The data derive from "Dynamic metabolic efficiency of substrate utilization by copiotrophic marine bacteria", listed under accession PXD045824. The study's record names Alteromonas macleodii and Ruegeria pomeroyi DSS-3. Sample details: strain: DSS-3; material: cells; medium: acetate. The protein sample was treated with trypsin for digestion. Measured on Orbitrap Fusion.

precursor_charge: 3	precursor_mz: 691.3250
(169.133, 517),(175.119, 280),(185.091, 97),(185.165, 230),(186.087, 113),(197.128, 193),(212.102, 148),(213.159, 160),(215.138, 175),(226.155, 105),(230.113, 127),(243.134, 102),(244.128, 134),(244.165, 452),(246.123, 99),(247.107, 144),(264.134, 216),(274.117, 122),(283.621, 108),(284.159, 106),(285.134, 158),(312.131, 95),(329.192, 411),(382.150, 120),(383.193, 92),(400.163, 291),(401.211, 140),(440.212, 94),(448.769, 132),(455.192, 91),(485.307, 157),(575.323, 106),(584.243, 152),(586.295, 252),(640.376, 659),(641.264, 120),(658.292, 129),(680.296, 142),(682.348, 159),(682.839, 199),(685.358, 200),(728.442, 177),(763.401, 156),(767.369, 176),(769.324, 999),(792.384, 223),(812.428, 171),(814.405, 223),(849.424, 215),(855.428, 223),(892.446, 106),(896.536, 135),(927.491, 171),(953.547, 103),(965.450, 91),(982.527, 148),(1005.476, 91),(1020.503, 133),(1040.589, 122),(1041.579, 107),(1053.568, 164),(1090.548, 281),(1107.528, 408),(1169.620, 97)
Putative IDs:
1. HFDPSGQPVSGAEYDAGLPK (confidence 0.99)
Modifications: none
Formula: C92H134N24O31
Calculated monoisotopic mass: 2070.9647 Da
Intensity explained: 32%
Cleavages seen: 11 of 19
Order taken from the database: H1-F2, P4-S5, P8-V9, G11-A12, Y14-D15, A16-L18, P19-K20
Peaks accounted for:
- y2, 244.17
- y5, 485.31
- y7, 763.40
- y8, 892.45
- y10, 1020.50
- y11, 1107.53
- b2, 285.13
- b3, 400.16
- b5, 584.24
- b6, 641.26
- b7, 769.32
- b9, 965.45
- y2-H2O, 226.16
- b3-H2O, 382.15
- b5-H2O++, 283.62
- b6-H2O++, 312.13
- int(VSG), 244.13
- int(PVS), 284.16
Looks chimeric with: QTVAGLGDPTIPGR, charge 2, m/z 691.37; its peaks: y1 175.12, b2 230.11, y3 329.19, y6 640.38, y8 812.43, y10 982.53, y11 1053.57